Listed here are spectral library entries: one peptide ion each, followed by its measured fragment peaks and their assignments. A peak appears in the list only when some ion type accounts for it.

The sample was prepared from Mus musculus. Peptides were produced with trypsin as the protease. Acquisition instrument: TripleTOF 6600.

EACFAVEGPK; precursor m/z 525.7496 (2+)
  m/z 120.081 (I=68) immonium F
  m/z 127.088 (I=4) internal GP-CO
  m/z 129.105 (I=9) y(1)-H2O
  m/z 130.086 (I=4) y(1)-NH3
  m/z 155.084 (I=14) internal GP
  m/z 173.093 (I=15) a(2)
  m/z 183.079 (I=5) b(2)-H2O
  m/z 201.088 (I=6) b(2)
  m/z 226.153 (I=4) y(2)-H2O
  m/z 244.169 (I=10) y(2)
  m/z 286.082 (I=7) b(3)-H2O
  m/z 301.191 (I=31) y(3)
  m/z 304.099 (I=3) b(3)
  m/z 357.180 (I=3) internal AVEG
  m/z 374.207 (I=3) y(7)++
  m/z 412.224 (I=13) y(4)-H2O
  m/z 430.237 (I=23) y(4)
  m/z 433.155 (I=12) b(4)-H2O
  m/z 504.185 (I=5) b(5)-H2O
  m/z 529.302 (I=46) y(5)
  m/z 600.336 (I=100) y(6)
  m/z 603.262 (I=4) b(6)-H2O
  m/z 747.400 (I=24) y(7)
  m/z 850.411 (I=44) y(8)
  m/z 903.455 (I=4) y(9)-H2O
  m/z 921.441 (I=4) y(9)
Conf.: 99%